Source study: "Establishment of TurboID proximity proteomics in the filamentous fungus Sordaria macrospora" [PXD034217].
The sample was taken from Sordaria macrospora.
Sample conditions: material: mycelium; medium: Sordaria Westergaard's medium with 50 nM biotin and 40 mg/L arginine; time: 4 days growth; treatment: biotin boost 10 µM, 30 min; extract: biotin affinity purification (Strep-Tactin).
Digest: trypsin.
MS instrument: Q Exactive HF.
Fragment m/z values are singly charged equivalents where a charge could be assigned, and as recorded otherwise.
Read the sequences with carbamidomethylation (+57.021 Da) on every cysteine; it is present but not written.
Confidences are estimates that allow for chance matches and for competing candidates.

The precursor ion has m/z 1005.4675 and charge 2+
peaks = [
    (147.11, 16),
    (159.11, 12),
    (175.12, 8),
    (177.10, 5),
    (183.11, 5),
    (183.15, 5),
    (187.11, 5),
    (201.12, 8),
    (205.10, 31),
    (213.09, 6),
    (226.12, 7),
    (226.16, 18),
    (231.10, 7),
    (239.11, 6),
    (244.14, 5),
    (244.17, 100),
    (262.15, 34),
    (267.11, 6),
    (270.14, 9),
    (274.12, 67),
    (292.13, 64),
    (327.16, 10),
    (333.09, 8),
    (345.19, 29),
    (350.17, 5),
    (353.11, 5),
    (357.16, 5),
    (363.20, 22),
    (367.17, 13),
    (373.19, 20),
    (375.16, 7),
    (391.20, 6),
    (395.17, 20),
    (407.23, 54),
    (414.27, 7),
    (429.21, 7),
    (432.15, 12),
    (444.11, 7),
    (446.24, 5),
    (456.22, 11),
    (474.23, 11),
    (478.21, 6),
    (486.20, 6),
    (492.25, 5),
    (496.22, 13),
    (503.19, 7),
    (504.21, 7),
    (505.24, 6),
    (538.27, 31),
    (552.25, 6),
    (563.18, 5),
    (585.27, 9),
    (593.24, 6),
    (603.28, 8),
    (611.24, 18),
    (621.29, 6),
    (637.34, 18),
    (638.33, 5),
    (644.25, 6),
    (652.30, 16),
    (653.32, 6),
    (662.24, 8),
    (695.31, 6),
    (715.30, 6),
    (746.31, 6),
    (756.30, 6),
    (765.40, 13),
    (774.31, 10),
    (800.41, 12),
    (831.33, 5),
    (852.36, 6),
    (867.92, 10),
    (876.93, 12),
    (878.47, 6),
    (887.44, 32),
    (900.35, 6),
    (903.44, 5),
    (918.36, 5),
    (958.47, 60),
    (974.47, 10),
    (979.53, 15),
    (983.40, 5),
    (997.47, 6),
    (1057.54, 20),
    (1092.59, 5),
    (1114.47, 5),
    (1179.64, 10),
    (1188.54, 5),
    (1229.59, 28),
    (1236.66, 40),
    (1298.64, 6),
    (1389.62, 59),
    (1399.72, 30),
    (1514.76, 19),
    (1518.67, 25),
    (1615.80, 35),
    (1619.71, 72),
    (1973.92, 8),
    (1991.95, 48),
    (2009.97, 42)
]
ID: AGEHTDYGSITLLFQDSR
ID confidence: 90%
Alternative assignments: none found
Mods: none
Elemental formula: C87H132N24O31
Bond coverage: 14 of 17
From protein: Fe2OG dioxygenase domain-containing protein (SMACR_02180, A0A8S8ZYS7)
Residues: 211-228
Protein's organism: Sordaria macrospora
Residues whose order the peaks leave open: A1-E3, Q15-D16
Fragment ions:
175.12: y1
244.14: y2-H2O
262.15: y2
367.17: a4
395.17: b4
478.21: b5-H2O
496.22: b5
505.24: y4
593.24: b6-H2O
611.24: b6
652.30: y5
746.31: a7
756.30: b7-H2O
765.40: y6
774.31: b7
831.33: b8
867.92: y15-H2O 2+
876.93: y15 2+
878.47: y7
900.35: b9-H2O
918.36: b9
979.53: y8
1092.59: y9
1114.47: b11-H2O
1179.64: y10
1236.66: y11
1399.72: y12
1514.76: y13
1615.80: y14
2009.97: precursor